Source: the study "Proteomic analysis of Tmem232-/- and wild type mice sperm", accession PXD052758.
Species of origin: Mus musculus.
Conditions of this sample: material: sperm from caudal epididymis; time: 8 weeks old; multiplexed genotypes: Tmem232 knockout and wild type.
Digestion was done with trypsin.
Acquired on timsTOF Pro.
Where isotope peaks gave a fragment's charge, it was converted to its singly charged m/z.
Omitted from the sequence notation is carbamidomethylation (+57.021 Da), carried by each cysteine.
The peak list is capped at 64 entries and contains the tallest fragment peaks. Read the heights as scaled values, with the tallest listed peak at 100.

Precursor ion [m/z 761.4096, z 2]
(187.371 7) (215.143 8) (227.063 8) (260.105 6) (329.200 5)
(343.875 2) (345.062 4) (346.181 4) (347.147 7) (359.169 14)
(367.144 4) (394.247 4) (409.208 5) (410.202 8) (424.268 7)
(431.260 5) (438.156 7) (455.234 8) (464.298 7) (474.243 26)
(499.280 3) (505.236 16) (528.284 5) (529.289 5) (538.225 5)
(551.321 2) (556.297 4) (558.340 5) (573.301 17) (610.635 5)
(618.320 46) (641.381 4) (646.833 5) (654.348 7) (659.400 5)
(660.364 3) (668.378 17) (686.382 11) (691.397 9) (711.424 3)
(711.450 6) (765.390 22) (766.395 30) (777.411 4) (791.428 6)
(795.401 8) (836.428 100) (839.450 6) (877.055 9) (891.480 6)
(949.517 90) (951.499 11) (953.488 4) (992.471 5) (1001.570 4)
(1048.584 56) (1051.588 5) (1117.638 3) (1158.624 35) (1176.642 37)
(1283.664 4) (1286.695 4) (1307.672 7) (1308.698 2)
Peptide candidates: {"TLMQVLAFLSQDR": "high, 99%"}
Formula: C67H112N18O20S
Explained intensity: 65%
Bond coverage: 8 of 12
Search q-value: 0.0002
Order not fixed by the main ion series: T1-L2, S10-R13
Peak identities:
- 215.14: b(2)
- 260.11: MQ internal
- 346.18: b(3)
- 410.20: y(7)-NH3²⁺
- 474.24: b(4)
- 505.24: y(4)
- 573.30: b(5)
- 618.32: y(5)
- 654.35: y(11)²⁺
- 668.38: b(6)-H2O
- 686.38: b(6)
- 765.39: y(6)
- 836.43: y(7)
- 949.52: y(8)
- 1048.58: y(9)
- 1158.62: y(10)-H2O
- 1176.64: y(10)
- 1307.67: y(11)